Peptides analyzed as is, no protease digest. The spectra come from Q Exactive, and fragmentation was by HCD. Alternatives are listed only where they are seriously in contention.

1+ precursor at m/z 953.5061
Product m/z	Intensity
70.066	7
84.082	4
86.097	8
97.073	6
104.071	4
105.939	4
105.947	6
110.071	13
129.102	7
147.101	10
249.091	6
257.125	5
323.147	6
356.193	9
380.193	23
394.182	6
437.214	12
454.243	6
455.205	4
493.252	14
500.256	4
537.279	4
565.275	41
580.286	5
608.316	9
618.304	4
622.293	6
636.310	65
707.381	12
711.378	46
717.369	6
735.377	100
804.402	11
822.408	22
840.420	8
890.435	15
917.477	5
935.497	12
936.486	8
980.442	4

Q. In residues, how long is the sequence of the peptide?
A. Length: 9 residues.

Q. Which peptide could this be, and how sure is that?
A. IEHGQAVSL - 0.99

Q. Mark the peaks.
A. 711.378 = y7, 840.420 = y8, 380.193 = b3, 437.214 = b4, 565.275 = b5, 636.310 = b6, 735.377 = b7, 822.408 = b8, 618.304 = b6-H2O, 717.369 = b7-H2O, 804.402 = b8-H2O, 537.279 = a5, 608.316 = a6, 707.381 = a7, 935.497 = parent-H2O, 936.486 = parent-NH3, 257.125 = int GQA, 323.147 = int HGQ, 356.193 = int GQAV, 394.182 = int HGQA, 86.097 = immonium L/I, 110.071 = immonium H

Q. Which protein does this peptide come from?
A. Erbin (ERBIN, Q96RT1), residues 1386 to 1394.

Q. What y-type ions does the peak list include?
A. y7 and y8.